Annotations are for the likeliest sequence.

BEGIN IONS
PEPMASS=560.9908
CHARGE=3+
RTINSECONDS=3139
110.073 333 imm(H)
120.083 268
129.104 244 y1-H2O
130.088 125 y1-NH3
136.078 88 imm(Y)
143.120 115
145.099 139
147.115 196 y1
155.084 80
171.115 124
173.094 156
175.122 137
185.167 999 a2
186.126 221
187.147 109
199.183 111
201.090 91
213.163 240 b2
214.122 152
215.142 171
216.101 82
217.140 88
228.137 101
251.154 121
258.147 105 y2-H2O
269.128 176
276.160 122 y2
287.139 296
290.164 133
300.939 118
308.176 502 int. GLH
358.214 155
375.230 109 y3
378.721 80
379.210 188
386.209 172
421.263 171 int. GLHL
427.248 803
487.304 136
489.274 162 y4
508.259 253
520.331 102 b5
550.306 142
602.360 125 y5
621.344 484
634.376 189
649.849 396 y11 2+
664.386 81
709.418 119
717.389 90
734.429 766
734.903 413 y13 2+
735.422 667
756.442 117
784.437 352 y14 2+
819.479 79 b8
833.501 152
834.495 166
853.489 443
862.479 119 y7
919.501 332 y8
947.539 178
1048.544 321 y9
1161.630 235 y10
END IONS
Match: IVGLHLEGPYLNVEK
Confidence in the match: near certain, 99%
Intensity explained: 41%
From protein: N-acetylglucosamine-6-phosphate deacetylase (nagA, A0AAW9JMH8)
Position in protein: 126-140
Order taken from the database: G3-L4, P9-Y10

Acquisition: The sample was digested using trypsin. Mass spectrometer: Q Exactive HF-X. Fragmentation method: HCD.